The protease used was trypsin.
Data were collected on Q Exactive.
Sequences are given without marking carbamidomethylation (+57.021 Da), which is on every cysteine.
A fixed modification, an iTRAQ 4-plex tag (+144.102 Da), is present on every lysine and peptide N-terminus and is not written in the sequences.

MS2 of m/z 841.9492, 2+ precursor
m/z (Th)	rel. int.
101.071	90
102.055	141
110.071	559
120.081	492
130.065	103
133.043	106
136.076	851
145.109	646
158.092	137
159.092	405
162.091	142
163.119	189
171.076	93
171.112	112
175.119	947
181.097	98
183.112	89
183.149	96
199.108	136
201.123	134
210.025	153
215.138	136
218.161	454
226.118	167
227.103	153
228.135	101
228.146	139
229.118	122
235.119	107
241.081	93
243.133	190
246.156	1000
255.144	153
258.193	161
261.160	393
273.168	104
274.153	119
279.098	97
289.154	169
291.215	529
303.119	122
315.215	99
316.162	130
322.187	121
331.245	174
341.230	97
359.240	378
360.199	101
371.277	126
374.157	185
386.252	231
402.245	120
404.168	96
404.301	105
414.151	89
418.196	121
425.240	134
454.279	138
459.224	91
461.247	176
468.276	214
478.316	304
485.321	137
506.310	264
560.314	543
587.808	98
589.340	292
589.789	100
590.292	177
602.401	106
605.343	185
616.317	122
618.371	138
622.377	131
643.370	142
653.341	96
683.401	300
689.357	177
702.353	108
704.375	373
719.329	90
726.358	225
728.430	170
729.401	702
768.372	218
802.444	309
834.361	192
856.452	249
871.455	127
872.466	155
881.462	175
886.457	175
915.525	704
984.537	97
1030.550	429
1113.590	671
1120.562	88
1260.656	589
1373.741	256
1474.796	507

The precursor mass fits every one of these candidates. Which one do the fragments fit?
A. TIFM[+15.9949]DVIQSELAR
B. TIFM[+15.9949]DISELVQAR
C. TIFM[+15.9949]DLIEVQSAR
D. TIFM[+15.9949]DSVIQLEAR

The answer is C. b and y ions matched: 8 for A, 10 for B, 13 for C and 8 for D.

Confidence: 0.98
What each peak is: Q immonium = 101.071; E immonium = 102.055; F immonium = 120.081; intact tag = 145.109; y1-17 = 158.092; y1 = 175.119; a1 = 218.161; y2-18 = 228.146; b1 = 246.156; y3-17 = 316.162; a2 = 331.245; b2-18 = 341.230; b2 = 359.240; y4 = 461.247; a3 = 478.316; b3 = 506.310; y5 = 560.314; b4 = 653.341; y6 = 689.357; b5-64 = 704.375; b5 = 768.372; y7 = 802.444; b6 = 881.462; y8 = 915.525; y9 = 1030.550; y10-64 = 1113.590; y11-64 = 1260.656; y12-64 = 1373.741